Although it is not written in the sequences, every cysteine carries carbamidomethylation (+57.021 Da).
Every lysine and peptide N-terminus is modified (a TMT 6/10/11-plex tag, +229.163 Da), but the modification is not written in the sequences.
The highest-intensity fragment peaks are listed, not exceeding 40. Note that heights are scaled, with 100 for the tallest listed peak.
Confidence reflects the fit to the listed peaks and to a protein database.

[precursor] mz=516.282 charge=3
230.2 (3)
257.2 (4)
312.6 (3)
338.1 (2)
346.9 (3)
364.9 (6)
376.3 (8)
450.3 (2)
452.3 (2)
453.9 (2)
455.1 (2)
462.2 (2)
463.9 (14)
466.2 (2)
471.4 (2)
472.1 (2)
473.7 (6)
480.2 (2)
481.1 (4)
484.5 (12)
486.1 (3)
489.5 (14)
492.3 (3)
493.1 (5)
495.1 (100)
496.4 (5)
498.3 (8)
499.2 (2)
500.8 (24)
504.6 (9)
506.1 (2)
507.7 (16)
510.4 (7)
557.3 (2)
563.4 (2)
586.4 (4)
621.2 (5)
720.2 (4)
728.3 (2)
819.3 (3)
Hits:
#1 EM(ox)DVVSQHK - confident
Calculated monoisotopic mass: 1545.8227 Da | Share of listed intensity explained: 48% | Bonds covered: 6 of 8 | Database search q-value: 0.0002 | Organism: Homo sapiens | Neutral mass: 1545.824 Da
Marked peaks: 376.3 y1, 728.3 y4, 364.9 y4++, 463.9 y6++, 506.1 b2, 621.2 b3, 720.2 b4, 819.3 b5, 453.9 b6++, 495.1 y2-H2O

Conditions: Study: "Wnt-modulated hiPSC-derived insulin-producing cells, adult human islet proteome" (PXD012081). Organism of origin: Homo sapiens. The sample: run type: fraction series; material: hiPSC-derived pancreatic endocrine cells and adult pancreatic islets (mixed in TMT pool); extract: basic pH reversed-phase peptide fraction. The protein sample was treated with trypsin for digestion. Acquisition details: instrument Orbitrap Fusion, fragmentation CID. The fragment scans are low resolution (about ±0.5 m/z).